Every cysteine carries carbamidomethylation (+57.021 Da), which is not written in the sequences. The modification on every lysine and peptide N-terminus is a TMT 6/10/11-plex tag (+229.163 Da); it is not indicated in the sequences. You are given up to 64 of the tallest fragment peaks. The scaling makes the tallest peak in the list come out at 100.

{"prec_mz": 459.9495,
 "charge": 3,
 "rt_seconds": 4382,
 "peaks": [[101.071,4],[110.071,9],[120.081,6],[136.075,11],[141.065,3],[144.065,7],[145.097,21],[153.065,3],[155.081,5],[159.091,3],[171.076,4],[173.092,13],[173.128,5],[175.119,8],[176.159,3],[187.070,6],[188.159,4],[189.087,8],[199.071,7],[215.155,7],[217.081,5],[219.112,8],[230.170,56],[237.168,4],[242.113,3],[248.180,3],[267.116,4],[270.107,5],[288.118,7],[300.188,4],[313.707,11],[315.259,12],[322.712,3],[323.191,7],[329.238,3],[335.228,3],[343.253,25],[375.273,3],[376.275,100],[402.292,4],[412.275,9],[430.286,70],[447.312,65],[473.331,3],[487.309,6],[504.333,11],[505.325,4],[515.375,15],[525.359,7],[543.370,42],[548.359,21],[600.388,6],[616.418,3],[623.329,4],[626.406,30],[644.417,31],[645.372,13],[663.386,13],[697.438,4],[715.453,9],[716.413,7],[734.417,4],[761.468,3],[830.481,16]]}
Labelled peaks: 376.275 = y1 +K, 447.312 = y2 +A, 548.359 = y3 +T, 663.386 = y4 +D, 734.417 = y5 +A, 343.253 = b1 +I, 430.286 = b2 +S, 543.370 = b3 +I, 644.417 = b4 +T, 715.453 = b5 +A, 830.481 = b6 +D, 645.372 = y4-H2O, 323.191 = y4-H2O^2, 716.413 = y5-H2O, 412.275 = b2-H2O, 525.359 = b3-H2O, 626.406 = b4-H2O, 697.438 = b5-H2O, 315.259 = a1, 402.292 = a2, 515.375 = a3, 616.418 = a4, 145.097 = int(TA-CO), 155.081 = int(TA-H2O), 173.092 = int(TA), 187.070 = int(AD), 189.087 = int(DT-CO), 199.071 = int(DT-H2O), 217.081 = int(DT), 270.107 = int(TAD-H2O), 288.118 = int(TAD), 230.170 = tag ion
First choice: ISITADTAK
Probability: 99%
Modified residues: only the fixed ones; Bond coverage: 8 of 8

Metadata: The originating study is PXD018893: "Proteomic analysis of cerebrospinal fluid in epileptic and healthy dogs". The origin of the sample is Canis lupus familiaris. Conditions of this sample: material: cerebrospinal fluid. The digest was prepared with trypsin. Run on Q Exactive Plus.